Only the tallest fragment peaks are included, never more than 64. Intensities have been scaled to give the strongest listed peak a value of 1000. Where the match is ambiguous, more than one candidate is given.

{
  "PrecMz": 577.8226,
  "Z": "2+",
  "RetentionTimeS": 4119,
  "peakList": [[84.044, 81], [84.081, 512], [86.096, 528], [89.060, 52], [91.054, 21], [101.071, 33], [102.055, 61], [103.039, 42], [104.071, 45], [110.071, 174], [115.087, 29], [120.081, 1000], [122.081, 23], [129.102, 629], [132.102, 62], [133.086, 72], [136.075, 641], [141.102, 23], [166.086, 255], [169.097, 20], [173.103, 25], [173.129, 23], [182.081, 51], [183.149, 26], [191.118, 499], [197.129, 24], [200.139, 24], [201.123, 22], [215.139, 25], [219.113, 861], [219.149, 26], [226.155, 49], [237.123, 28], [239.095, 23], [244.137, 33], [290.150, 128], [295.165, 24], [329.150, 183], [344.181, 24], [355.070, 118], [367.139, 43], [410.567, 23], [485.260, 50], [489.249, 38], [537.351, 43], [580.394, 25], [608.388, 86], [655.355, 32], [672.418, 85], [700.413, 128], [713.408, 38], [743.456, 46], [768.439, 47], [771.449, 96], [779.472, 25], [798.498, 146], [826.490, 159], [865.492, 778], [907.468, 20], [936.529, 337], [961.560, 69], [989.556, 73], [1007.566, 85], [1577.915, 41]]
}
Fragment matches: 166.086 y1, 329.150 y2, 655.355 y5, 768.439 y6, 865.492 y7, 936.529 y8, 1007.566 y9, 219.113 b2, 290.150 b3, 713.408 b7, 826.490 b8, 989.556 b9, 191.118 a2, 798.498 a8, 961.560 a9, 141.102 AP-CO internal, 169.097 AP internal, 537.351 PLRGI internal, 700.413 PLRGIY internal, 86.096 Imm-L/I, 120.081 Imm-F, 136.075 Imm-Y
Peptide: FAAPLRGIYF (very strong)
PTMs: none; Calculated monoisotopic mass: 1153.6284 Da; Error: +1.9 ppm; Share of listed intensity explained: 67%; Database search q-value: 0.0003; Order taken from the database: R6-G7

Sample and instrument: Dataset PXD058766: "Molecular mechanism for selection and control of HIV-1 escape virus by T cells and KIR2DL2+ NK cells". The study's record names Homo sapiens and Human immunodeficiency virus 1. Protease treatment was omitted before the peptides were measured. Instrument = Q Exactive HF.